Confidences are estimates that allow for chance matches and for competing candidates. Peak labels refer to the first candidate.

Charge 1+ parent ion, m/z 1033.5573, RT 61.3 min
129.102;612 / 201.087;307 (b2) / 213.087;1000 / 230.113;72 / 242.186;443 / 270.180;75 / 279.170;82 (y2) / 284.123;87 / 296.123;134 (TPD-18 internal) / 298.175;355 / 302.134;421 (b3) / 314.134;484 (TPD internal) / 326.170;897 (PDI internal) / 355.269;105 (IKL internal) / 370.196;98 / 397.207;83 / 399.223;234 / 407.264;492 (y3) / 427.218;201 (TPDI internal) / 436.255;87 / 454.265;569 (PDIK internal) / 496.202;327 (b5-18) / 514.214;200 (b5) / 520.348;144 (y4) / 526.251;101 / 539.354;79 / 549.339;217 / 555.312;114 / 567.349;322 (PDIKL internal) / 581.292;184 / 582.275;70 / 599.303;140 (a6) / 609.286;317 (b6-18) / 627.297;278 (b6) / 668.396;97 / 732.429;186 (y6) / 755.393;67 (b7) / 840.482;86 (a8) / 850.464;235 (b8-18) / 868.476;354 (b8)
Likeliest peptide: AETPDIKLF
Estimated probability: 99%
PTMs: none
Molecular formula: C48H76N10O15
Mass error: +0.8 ppm
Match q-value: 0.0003
Protein match: Small ribosomal subunit protein uS7 (RPS5, P46782)
Position in protein: 12-20
Neutral mass: 1032.550 Da
Residues whose order the peaks leave open: A1-E2, P4-D5

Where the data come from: The origin of the sample is Homo sapiens. Experimental condition: strain: C8166; material: T cell line cells; treatment: uninfected; extract: HLA class I-bound peptides (W6/32 immunoprecipitation). The workflow contained no protease digestion step. The experiment used Orbitrap Fusion Lumos as its mass spectrometer.